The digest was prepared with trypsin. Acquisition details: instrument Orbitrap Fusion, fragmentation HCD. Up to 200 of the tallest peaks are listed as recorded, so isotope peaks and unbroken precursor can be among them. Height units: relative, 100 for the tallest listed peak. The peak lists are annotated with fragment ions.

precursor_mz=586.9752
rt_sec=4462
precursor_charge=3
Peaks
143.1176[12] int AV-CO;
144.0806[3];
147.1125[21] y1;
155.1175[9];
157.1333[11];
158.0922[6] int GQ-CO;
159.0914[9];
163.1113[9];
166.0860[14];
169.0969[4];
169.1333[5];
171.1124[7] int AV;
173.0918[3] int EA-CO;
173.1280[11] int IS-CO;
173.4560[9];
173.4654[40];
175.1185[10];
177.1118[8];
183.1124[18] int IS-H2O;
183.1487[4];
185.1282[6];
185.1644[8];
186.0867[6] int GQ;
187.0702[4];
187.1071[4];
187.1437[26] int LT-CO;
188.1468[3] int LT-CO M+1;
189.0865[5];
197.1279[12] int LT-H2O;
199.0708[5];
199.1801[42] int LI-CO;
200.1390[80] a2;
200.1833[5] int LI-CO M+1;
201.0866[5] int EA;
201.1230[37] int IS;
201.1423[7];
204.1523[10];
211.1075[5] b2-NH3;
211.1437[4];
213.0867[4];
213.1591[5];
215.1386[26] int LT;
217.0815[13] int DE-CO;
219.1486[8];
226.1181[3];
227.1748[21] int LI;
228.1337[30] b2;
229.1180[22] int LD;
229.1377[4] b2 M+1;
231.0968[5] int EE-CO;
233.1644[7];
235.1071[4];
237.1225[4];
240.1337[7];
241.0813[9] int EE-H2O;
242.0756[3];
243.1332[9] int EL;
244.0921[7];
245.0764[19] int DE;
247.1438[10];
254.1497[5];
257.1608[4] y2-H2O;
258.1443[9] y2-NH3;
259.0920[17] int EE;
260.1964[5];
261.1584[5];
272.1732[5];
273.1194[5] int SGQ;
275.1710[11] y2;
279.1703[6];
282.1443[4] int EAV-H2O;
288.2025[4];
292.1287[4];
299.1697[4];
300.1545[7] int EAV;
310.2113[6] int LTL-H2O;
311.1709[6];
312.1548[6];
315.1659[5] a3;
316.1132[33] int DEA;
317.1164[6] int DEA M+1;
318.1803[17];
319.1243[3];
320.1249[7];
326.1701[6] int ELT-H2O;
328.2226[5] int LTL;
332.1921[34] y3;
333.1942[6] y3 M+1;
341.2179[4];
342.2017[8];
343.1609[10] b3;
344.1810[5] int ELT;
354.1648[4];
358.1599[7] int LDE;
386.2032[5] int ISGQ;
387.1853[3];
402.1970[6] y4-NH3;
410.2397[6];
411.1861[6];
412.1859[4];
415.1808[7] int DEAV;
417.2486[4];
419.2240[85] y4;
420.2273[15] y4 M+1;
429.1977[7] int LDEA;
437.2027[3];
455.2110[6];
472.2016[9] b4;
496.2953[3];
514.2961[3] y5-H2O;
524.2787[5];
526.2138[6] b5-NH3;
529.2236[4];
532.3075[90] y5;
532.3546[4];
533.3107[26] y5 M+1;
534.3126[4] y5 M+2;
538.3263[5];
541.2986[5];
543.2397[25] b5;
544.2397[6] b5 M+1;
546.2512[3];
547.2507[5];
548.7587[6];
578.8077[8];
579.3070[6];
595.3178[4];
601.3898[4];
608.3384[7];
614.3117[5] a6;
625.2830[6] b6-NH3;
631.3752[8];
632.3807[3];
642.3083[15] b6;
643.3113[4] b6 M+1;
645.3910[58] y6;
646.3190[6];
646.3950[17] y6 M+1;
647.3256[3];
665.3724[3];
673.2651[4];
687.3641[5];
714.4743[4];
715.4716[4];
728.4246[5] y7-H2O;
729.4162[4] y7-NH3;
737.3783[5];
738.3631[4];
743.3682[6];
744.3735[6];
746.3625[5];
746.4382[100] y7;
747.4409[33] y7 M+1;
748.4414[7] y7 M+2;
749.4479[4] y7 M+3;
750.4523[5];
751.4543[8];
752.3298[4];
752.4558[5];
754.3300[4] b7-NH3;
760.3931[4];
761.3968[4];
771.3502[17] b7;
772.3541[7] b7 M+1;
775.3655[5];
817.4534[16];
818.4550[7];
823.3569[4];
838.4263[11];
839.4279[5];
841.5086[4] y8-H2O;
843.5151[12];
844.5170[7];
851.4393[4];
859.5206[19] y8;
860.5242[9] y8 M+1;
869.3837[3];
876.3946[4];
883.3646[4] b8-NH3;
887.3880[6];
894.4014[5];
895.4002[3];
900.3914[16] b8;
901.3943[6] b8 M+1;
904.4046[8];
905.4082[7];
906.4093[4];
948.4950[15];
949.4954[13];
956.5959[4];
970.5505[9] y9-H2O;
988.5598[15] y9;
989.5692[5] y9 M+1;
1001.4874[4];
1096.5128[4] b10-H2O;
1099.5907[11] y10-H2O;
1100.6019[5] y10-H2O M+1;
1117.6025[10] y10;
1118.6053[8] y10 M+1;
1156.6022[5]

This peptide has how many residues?
A total of 16 residues.

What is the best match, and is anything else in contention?
NLDEAVEELTLISGQK, probability 99%

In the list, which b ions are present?
b2, b3, b4, b5, b6, b7 and b8.

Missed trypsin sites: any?
None.